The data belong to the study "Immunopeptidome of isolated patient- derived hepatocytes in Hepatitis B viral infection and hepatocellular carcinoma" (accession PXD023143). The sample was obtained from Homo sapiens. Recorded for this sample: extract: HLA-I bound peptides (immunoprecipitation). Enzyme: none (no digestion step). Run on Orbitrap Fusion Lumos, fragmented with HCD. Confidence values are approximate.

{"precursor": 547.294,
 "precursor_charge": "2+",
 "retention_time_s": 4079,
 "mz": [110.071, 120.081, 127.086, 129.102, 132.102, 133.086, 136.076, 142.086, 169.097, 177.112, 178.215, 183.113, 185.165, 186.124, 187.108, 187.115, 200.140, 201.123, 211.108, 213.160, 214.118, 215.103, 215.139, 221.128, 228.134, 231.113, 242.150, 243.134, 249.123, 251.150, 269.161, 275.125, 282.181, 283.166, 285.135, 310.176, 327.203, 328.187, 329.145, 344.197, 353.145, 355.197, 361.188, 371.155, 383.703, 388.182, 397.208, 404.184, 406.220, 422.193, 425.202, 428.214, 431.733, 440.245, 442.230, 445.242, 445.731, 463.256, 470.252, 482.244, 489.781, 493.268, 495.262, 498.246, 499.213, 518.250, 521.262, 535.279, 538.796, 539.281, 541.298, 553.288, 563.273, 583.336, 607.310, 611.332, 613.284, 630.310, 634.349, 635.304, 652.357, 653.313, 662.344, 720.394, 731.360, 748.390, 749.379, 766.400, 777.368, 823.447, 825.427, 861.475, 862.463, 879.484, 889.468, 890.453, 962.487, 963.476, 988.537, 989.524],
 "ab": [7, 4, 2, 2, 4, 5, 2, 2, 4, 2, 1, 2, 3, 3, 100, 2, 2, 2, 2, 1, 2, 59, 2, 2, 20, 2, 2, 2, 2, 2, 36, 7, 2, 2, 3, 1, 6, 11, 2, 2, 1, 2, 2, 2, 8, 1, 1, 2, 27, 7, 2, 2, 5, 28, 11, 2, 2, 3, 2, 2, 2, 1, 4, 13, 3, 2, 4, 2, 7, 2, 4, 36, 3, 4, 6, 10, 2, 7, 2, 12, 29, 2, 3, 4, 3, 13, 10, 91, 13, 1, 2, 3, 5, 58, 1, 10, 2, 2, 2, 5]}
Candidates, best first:
#1 DVINVFHHL, probability 0.99
Mods: none; Calculated monoisotopic mass: 1092.5716 Da; Bond coverage: 8 of 8; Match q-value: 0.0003; Protein match: Cyclin-L1 (CCNL1, Q9UK58); Species: Homo sapiens; Precursor neutral mass: 1092.573 Da; Residues the ladder does not order: none
Peak annotations: 132.102 = y1 | 269.161 = y2 | 406.220 = y3 | 553.288 = y4 | 652.357 = y5 | 766.400 = y6 | 383.703 = y6^2 | 879.484 = y7 | 440.245 = y7^2 | 489.781 = y8^2 | 215.103 = b2 | 328.187 = b3 | 442.230 = b4 | 541.298 = b5 | 825.427 = b7 | 962.487 = b8 | 251.150 = y2-H2O | 535.279 = y4-H2O | 749.379 = y6-NH3 | 862.463 = y7-NH3 | 431.733 = y7-NH3^2 | 310.176 = b3-H2O | 425.202 = b4-NH3 | 187.108 = a2 | 185.165 = int. VI-CO | 186.124 = int. NV-CO | 200.140 = int. IN-CO | 213.160 = int. VI | 214.118 = int. NV | 228.134 = int. IN | 275.125 = int. HH | 285.135 = int. FH | 327.203 = int. VIN | 361.188 = int. NVF | 422.193 = int. FHH | 498.246 = int. NVFH | 521.262 = int. VFHH | 110.071 = Imm-H | 120.081 = Imm-F